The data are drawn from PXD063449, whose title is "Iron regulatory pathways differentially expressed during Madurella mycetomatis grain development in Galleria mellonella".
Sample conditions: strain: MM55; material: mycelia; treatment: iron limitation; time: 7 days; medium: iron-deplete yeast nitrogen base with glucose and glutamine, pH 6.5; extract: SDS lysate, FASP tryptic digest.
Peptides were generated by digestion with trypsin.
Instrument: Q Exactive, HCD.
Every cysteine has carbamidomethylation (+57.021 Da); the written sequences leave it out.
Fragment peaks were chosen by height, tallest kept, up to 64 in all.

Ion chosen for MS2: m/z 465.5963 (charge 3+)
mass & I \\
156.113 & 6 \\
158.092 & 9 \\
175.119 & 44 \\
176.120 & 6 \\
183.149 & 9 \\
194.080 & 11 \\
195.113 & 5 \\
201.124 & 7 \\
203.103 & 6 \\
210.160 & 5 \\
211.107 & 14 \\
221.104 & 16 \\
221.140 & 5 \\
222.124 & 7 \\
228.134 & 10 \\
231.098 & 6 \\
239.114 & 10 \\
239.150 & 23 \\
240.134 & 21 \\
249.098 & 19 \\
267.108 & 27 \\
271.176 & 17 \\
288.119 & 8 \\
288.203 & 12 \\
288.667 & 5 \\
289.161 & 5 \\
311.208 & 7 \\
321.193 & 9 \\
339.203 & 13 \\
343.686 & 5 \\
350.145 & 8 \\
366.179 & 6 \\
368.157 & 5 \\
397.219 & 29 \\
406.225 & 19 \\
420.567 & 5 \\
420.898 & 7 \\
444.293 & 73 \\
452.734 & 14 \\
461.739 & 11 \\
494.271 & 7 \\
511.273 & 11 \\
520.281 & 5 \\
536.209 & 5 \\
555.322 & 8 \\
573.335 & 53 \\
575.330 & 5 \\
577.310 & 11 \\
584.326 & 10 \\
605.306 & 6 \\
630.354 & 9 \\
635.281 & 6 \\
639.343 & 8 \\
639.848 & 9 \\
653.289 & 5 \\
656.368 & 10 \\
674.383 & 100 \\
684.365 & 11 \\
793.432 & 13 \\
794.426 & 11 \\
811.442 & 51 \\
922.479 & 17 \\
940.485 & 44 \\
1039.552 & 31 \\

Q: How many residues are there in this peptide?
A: Its length is 12 residues.

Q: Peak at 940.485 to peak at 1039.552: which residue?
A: Difference 99.067, in line with valine (V) (residue mass 99.068).

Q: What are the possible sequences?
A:
#1 VQKVEHTEGVLR	99%

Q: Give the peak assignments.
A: 158.092 (y1-NH3) | 175.119 (y1) | 203.103 (internal-TE-CO) | 211.107 (b2-NH3) | 221.104 (internal-HT-H2O) | 228.134 (b2) | 231.098 (internal-TE) | 239.114 (internal-HT) | 249.098 (internal-EH-H2O) | 267.108 (internal-EH) | 271.176 (y2-NH3) | 288.119 (internal-TEG) | 288.203 (y2) | 339.203 (b3-NH3) | 350.145 (internal-EHT-H2O) | 366.179 (internal-VEH) | 368.157 (internal-EHT) | 397.219 (y7-H2O^2+) | 406.225 (y7^2+) | 444.293 (y4) | 461.739 (y8-H2O^2+) | 494.271 (internal-KVEH) | 511.273 (y9-H2O^2+) | 520.281 (y9^2+) | 555.322 (y5-H2O) | 573.335 (y5) | 584.326 (y10^2+) | 639.848 (y11-NH3^2+) | 656.368 (y6-H2O) | 674.383 (y6) | 793.432 (y7-H2O) | 811.442 (y7) | 922.479 (y8-H2O) | 940.485 (y8) | 1039.552 (y9)

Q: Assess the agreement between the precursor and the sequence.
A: Against the calculated m/z of 465.5965, the error is -0.5 ppm.